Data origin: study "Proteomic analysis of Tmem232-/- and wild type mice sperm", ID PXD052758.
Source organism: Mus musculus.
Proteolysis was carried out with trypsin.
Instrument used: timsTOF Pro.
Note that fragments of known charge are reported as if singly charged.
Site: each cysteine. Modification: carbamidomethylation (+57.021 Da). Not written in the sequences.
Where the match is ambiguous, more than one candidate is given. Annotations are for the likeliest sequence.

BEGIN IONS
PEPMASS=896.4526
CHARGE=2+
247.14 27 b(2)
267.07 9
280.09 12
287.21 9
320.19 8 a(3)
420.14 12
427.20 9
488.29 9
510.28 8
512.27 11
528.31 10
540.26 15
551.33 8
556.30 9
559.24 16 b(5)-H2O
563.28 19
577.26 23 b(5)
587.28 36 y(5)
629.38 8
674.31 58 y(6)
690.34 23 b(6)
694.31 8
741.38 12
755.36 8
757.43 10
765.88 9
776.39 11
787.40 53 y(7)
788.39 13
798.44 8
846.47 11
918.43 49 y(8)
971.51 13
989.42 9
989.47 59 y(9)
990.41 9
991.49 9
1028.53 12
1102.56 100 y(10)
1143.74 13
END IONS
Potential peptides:
#1 VFTNDILAMLSPEGER (99%)
Modified residues: none
Theoretical neutral mass: 1790.8873 Da
Mass error: +1.9 ppm
Intensity explained: 60%
Backbone bonds with an ion: 8 of 15
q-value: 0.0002
Organism: Mus musculus
Order not fixed by the main ion series: V1-F2, T3-D5, P12-R16